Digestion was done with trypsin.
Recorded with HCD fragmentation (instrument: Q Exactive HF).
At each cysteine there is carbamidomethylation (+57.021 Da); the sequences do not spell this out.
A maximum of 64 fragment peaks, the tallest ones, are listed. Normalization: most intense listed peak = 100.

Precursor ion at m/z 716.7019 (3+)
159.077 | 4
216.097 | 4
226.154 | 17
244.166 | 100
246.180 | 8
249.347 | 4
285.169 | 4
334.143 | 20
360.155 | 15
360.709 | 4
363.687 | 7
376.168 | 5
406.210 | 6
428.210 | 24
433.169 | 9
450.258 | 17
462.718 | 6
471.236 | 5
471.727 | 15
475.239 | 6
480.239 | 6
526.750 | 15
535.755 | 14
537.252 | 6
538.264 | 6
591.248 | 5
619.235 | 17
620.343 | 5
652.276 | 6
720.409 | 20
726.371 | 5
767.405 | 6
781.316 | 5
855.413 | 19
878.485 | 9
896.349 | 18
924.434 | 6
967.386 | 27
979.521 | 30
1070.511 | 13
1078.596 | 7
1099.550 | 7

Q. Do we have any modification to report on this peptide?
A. No, none.

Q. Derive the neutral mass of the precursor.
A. (m/z − 1.00728) × 3 = 2147.084 Da.

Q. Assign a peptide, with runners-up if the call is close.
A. RGHVFEESQVTGTPMFVVK [99%]

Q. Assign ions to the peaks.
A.
159.077: internal TG
216.097: internal SQ
246.180: y2
360.709: y6(2+)
363.687: b6(2+)
376.168: internal PMF
428.210: b7(2+)
450.258: b4
462.718: b8-H2O(2+)
471.727: b8(2+)
475.239: internal PMFV
526.750: b9-H2O(2+)
535.755: b9(2+)
720.409: y6
726.371: b6
855.413: b7
878.485: y8
924.434: b8-H2O
979.521: y9
1070.511: b9
1078.596: y10
Probably mixed in: VSM(+15.99)IPGYDGEIADEDMCVK, charge 3, m/z 715.64; its peaks: b3 334.143, y3 406.210, y4 537.252, y5 652.276, y7 896.349, y8 967.386